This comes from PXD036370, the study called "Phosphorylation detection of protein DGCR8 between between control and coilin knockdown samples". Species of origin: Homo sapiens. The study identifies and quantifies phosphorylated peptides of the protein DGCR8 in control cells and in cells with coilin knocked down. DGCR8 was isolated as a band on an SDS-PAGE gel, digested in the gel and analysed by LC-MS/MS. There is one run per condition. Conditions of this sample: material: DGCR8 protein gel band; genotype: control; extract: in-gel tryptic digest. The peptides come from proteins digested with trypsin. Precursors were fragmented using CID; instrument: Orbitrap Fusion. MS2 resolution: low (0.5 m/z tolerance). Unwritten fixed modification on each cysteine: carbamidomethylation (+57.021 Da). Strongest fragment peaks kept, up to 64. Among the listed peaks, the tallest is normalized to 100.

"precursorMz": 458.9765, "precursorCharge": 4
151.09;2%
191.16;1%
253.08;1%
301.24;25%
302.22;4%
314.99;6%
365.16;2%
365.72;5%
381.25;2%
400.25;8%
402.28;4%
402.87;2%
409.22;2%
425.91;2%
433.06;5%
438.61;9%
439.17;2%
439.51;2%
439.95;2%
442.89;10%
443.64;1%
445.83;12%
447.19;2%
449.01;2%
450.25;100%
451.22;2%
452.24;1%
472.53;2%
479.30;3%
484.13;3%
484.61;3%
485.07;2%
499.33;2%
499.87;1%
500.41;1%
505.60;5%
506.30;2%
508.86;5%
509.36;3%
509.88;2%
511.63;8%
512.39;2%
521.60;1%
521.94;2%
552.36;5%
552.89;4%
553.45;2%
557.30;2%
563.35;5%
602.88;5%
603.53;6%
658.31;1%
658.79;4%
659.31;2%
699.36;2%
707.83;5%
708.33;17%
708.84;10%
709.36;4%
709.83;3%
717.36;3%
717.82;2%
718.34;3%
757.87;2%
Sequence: N(deam)HGM(ox)GDTSIKFEVVPGK
Confidence: 90%
Other possibilities: none found
Cleavages seen: 6 of 16 | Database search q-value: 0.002 | Taxon: Homo sapiens | Order taken from the database: N1-D6, I9-E12, P15-K17
Peak identities: 301.24 = y3; 409.22 = b8(2+); 439.17 = b4-18; 445.83 = b12(3+); 511.63 = b14(3+); 552.36 = y10(2+); 602.88 = y11(2+); 708.33 = b13-18(2+); 717.36 = b13(2+)